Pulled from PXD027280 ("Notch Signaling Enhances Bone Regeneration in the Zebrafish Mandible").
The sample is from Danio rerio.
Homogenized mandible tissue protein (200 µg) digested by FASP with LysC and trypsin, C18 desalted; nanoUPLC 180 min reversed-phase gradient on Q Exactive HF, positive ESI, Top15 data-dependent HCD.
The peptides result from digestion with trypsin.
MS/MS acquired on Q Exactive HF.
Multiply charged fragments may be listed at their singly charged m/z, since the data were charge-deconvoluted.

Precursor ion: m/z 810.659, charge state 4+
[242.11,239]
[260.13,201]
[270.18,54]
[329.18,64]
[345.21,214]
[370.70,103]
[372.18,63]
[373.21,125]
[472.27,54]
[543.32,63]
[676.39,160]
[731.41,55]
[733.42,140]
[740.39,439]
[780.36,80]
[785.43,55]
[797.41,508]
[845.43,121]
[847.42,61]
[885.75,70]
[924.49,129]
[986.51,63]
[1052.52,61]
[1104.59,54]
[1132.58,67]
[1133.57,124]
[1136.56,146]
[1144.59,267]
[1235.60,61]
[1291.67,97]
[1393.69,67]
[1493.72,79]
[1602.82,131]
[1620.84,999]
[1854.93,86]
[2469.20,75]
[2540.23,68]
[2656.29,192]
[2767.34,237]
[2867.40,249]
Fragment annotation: nothing assigned
Top hit: unidentified
Precursor neutral mass: 3238.607 Da